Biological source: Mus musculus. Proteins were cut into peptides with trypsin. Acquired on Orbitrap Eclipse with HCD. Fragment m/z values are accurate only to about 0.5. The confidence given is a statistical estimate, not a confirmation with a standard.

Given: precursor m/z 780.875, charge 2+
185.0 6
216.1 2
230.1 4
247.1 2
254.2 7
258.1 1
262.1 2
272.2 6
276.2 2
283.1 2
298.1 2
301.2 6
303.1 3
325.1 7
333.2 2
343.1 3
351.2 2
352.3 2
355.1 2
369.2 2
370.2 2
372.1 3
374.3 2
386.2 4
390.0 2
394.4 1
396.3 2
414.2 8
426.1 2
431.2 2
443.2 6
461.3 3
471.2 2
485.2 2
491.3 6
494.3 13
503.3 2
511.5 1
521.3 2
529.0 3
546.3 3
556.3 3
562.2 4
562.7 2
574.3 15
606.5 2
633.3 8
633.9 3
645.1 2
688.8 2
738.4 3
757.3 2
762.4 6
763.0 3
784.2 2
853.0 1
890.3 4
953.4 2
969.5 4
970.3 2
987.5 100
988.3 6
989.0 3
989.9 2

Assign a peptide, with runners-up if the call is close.
ALSAAC[+57.0215]PQEAAGTASR
Match confidence: 99%

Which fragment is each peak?
y10 (987.5), b6 (574.3), y10 2+ (494.3), y7 (633.3), b5 (414.2), b3-H2O (254.2), b4-H2O (325.1), y8 (762.4), b3 (272.2), y10 isotope (988.3), y5 (491.3), b2 (185.0), y9 (890.3), y10-H2O (969.5), a5 (386.2), y6 (562.2), b6-H2O (556.3), b4 (343.1), a6 (546.3), b5-H2O (396.3), y10-H2O isotope (970.3), y14 2+ (688.8), y2 (262.1)

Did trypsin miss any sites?
None present.